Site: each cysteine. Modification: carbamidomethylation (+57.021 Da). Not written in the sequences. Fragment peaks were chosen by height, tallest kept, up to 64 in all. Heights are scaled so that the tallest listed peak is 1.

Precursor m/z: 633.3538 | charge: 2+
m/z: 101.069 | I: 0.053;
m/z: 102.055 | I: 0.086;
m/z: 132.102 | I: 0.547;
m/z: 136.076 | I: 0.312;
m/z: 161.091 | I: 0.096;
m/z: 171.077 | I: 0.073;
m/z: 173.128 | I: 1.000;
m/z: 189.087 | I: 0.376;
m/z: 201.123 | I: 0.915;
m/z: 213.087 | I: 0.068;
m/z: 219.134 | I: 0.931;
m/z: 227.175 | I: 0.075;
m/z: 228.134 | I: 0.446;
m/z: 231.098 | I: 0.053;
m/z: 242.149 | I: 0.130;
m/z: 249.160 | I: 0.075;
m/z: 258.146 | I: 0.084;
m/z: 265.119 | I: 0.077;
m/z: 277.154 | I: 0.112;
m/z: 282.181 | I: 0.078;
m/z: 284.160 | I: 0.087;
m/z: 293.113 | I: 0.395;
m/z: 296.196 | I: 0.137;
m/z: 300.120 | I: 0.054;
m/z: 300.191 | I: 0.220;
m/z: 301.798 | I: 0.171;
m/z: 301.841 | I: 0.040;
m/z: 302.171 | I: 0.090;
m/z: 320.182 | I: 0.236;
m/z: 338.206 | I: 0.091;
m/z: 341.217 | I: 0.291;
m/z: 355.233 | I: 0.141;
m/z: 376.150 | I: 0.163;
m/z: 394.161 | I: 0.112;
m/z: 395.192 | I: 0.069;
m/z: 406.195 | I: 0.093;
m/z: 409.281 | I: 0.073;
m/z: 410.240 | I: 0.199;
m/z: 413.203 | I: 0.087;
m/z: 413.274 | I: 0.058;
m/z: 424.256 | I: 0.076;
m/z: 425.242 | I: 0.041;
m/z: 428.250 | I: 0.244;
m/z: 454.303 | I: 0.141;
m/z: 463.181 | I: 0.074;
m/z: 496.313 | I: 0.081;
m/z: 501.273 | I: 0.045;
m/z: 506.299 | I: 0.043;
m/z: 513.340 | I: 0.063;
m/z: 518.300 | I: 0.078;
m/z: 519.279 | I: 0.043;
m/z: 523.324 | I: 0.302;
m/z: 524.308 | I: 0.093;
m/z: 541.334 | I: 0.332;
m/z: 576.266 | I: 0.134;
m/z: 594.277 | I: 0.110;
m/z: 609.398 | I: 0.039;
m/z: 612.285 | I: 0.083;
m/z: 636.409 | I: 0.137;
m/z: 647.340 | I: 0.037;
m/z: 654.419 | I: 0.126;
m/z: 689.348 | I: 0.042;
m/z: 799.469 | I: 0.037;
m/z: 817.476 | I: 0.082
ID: SIVQLLYETSL (near certain)
PTMs: none
Theoretical neutral mass: 1264.6915 Da
Error: +1.2 ppm
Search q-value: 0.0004
Protein match: Histidine kinase/HSP90-like ATPase domain-containing protein (SMACR_04445, A0A8S8ZWW4)
Residues: 640-650
Taxon: Sordaria macrospora
Cleavage: one end was not made by the enzyme
Order not shown by the fragments: S1-I2
Matched peaks:
132.102: y_1+ +L
219.134: y_2+ +S
320.182: y_3+ +T
612.285: y_5+ +YE
201.123: b_2+ +SI
300.191: b_3+ +V
428.250: b_4+ +Q
541.334: b_5+ +L
654.419: b_6+ +L
817.476: b_7+ +Y
302.171: y_3-H2O+
594.277: y_5-H2O+
282.181: b_3-H2O+
410.240: b_4-H2O+
523.324: b_5-H2O+
524.308: b_5-NH3+
636.409: b_6-H2O+
799.469: b_7-H2O+
173.128: a_2+
513.340: a_5+
161.091: internal-TS-CO
171.077: internal-TS-H2O
189.087: internal-TS
213.087: internal-ET-H2O
227.175: internal-LL
228.134: internal-VQ
231.098: internal-ET
242.149: internal-QL
249.160: internal-LY-CO
265.119: internal-YE-CO
277.154: internal-LY
293.113: internal-YE
341.217: internal-IVQ
355.233: internal-QLL
376.150: internal-YET-H2O
394.161: internal-YET
406.195: internal-LYE
454.303: internal-IVQL
518.300: internal-QLLY
519.279: internal-LLYE
101.069: imm(Q)
102.055: imm(E)
136.076: imm(Y)

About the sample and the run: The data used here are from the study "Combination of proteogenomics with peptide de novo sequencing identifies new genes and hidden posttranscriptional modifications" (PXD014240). The sample originates from Sordaria macrospora. Recorded for this sample: strain: R19027 (wild type); genotype: wild type; genome: PRJNA391581; material: mycelium; time: 7 days; medium: BMM liquid medium; method: trypsin digestion, pH 8. Digested with trypsin.